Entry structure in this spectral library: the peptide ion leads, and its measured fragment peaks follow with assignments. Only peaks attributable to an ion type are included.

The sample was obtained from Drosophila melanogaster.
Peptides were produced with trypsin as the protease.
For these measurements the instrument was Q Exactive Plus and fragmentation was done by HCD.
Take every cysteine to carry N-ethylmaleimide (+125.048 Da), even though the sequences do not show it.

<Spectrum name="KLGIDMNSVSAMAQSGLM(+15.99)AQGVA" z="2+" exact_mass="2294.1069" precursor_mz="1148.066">
<m_z>356.192 445.241 527.319 592.279 772.402 849.409 941.492 952.958 958.499 1045.531 1048.506 1054.009 1098.560 1116.565 1247.614 1318.645 1446.711 1533.747 1590.769 1703.847</m_z>
<intensity>60.7 29.5 28.4 39.1 40.4 34.5 32.8 28.4 100.0 51.8 33.9 30.0 43.9 53.8 82.7 59.9 79.0 58.6 34.3 59.3</intensity>
<annotation>"y4-H2O" "y5" "b5" "y6" "b7" "y9" "b9-NH3" "b19-NH3^2+" "b9" "b10" "y11" "b21^2+" "b11-H2O" "b11" "b12" "b13" "b14" "b15" "b16" "b17"</annotation>
</Spectrum>
Chance of being right: 99%

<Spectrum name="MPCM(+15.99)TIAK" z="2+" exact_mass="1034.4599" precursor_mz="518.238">
<m_z>84.082 86.097 104.053 129.103 130.087 147.113 157.134 185.128 200.140 201.106 201.124 218.150 420.718 452.717 486.238 579.318 743.376 807.374 840.429 904.427</m_z>
<intensity>10.5 50.8 100.0 21.4 8.5 19.1 15.5 7.9 3.4 7.7 4.2 10.0 24.3 96.9 8.1 3.3 6.4 14.4 14.8 33.7</intensity>
<annotation>"immonium K-NH3" "immonium L/I" "immonium M" "y1-H2O" "y1-NH3" "y1" "internal IA-CO" "internal IA" "y2-H2O" "a2" "y2-NH3" "y2" "y7-CH4SO^2+" "y7^2+" "precursor-CH4SO^2+" "y5" "y6-CH4SO" "y6" "y7-CH4SO" "y7"</annotation>
</Spectrum>
Chance of being right: 99%

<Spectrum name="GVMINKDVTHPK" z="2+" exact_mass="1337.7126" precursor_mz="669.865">
<m_z>104.053 110.072 129.103 147.113 157.097 226.155 244.166 288.138 465.247 526.300 581.342 591.819 660.862 696.368 824.468 938.506 1051.592 1077.552 1095.562</m_z>
<intensity>26.9 21.2 46.3 23.0 10.9 18.6 100.0 41.0 9.4 22.0 9.8 35.8 9.2 18.9 13.4 43.7 14.4 9.8 40.3</intensity>
<annotation>"immonium M" "immonium H" "a2" "y1" "b2" "y2-H2O" "y2" "b3" "y4-NH3" "y9^2+" "y5" "y10^2+" "precursor-H2O^2+" "y6" "y7" "y8" "y9" "b10-H2O" "b10"</annotation>
</Spectrum>
Chance of being right: 99%

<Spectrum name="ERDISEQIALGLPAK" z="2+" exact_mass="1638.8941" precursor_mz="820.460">
<m_z>129.103 130.087 147.113 169.097 201.124 218.150 315.203 485.309 606.817 755.935 811.450 971.488 1042.520 1155.604 1212.627 1297.713 1325.709</m_z>
<intensity>26.0 9.3 27.2 9.8 10.7 10.6 100.0 15.7 15.0 11.9 53.0 11.0 10.7 12.0 12.6 13.9 69.1</intensity>
<annotation>"y1-H2O" "y1-NH3" "y1" "internal PA" "y2-NH3" "y2" "y3" "y5" "b11^2+" "y14^2+" "precursor-H2O^2+" "b8" "b9" "b10" "b11" "a12" "b12"</annotation>
</Spectrum>
Chance of being right: 99%